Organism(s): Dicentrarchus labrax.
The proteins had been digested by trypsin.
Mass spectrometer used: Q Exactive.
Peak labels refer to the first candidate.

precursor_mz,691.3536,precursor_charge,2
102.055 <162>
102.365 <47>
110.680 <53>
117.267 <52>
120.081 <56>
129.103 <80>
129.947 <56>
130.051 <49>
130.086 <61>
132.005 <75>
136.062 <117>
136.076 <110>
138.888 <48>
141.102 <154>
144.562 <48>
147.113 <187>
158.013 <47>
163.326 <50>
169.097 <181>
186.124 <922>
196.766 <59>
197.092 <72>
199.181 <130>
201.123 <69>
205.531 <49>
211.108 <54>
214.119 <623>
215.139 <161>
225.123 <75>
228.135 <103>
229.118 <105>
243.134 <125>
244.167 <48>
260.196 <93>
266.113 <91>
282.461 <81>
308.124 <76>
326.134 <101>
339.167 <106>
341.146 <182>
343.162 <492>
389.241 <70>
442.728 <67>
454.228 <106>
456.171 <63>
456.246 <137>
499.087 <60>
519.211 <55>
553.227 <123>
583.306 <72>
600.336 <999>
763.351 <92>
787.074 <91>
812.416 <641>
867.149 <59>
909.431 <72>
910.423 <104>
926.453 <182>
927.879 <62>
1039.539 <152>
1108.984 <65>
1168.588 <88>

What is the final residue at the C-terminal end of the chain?
Lysine (K)

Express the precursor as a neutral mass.
1380.693 Da, which is the difference m/z − 1.00728 multiplied by 2.

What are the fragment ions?
147.113 -> y1; 260.196 -> y2; 389.241 -> y3; 600.336 -> y5; 812.416 -> y7; 926.453 -> y8; 1039.539 -> y9; 1168.588 -> y10; 214.119 -> b2; 343.162 -> b3; 456.246 -> b4; 129.103 -> y1-18; 130.086 -> y1-17; 583.306 -> y5-17; 909.431 -> y8-17; 197.092 -> b2-17; 326.134 -> b3-17; 186.124 -> a2; 201.123 -> internal VE-28; 211.108 -> internal VE-18; 215.139 -> internal EL-28; 225.123 -> internal EL-18; 228.135 -> internal LN; 229.118 -> internal VE; 243.134 -> internal EL; 341.146 -> internal PNE; 454.228 -> internal ELNP; 456.171 -> internal DPNE; 553.227 -> internal PDPNE; 102.055 -> imm(E)

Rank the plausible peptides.
NVELNPDPNEIK
Confidence: 99%
Next best: none close

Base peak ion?
m/z 600.336 is due to y5, that is, the last 5 residues (PNEIK), charge 1+.

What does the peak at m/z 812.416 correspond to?
Peak m/z 812.416 -> y7: the last 7 residues (PDPNEIK), charge 1+.